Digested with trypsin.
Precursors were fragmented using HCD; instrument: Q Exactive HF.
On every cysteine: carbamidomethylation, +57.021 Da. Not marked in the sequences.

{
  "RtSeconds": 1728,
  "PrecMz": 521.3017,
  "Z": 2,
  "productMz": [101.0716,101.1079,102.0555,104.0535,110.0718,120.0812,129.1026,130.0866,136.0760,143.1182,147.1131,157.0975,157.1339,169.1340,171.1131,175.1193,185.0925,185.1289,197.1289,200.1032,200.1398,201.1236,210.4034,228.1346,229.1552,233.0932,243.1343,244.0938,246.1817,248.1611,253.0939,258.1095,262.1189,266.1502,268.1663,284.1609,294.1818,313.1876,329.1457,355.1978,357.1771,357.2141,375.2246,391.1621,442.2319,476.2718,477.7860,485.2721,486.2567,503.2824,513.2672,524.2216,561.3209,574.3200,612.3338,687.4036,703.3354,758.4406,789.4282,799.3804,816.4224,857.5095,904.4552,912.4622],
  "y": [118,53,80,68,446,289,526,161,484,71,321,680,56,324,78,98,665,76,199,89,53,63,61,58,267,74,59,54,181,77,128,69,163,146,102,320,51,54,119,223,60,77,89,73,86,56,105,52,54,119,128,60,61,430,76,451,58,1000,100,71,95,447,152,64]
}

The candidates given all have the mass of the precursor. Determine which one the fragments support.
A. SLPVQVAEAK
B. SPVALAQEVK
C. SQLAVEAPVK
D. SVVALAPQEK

The answer is B. The counts of b and y ions that match are 3 for A, 12 for B, 4 for C and 3 for D.

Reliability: confident, 99%
Fragment matches: y1 = 147.1131 | y2 = 246.1817 | y3 = 375.2246 | y4 = 503.2824 | y5 = 574.3200 | y6 = 687.4036 | y7 = 758.4406 | y8 = 857.5095 | y9(2+) = 477.7860 | b2 = 185.0925 | b3 = 284.1609 | b4 = 355.1978 | y1-H2O = 129.1026 | y1-NH3 = 130.0866 | y2-NH3 = 229.1552 | y3-H2O = 357.2141 | y4-H2O = 485.2721 | y4-NH3 = 486.2567 | b3-H2O = 266.1502 | a2 = 157.0975 | int(VA-CO) = 143.1182 | int(AL-CO) = 157.1339 | int(PV-CO) = 169.1340 | int(VA) = 171.1131 | int(AL) = 185.1289 | int(PV) = 197.1289 | int(AQ) = 200.1032 | int(QE) = 258.1095 | int(PVA) = 268.1663 | int(LAQ) = 313.1876 | int(AQE) = 329.1457 | int(QEV) = 357.1771 | int(LAQE) = 442.2319 | immonium Q = 101.0716 | immonium K = 101.1079 | immonium E = 102.0555